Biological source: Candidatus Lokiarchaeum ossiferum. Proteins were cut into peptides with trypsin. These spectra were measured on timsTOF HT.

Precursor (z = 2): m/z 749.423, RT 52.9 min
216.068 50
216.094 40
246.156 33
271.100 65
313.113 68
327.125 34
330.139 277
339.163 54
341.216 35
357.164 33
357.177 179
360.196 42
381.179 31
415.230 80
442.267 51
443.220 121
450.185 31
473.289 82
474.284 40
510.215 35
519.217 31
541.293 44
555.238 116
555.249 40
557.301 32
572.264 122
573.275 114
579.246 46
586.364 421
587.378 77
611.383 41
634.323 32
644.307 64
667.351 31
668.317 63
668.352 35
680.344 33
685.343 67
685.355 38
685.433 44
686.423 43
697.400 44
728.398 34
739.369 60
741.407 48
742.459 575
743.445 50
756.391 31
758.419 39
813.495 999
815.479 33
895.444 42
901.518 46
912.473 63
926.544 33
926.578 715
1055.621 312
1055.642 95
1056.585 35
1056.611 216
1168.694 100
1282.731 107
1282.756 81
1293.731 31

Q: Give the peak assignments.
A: y2 246.156, b3-NH3 313.113, b3 330.139, internal NLE-H2O 339.163, internal ILN 341.216, internal NLE 357.177, y3 360.196, a4 415.230, b4 443.220, y4 473.289, b5-NH3 555.238, b5 572.264, y5 586.364, b6-H2O 667.351, b6-NH3 668.317, b6 685.355, y6 685.433, y13-NH3^2 697.400, a7 728.398, b7-NH3 739.369, y7 742.459, b7 756.391, y8 813.495, b9-NH3 895.444, b9 912.473, y9 926.578, y10 1055.621, y11 1168.694, y12 1282.756

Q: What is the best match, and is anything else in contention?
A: SQNLEIAGVILNAR
Certainty: 0.99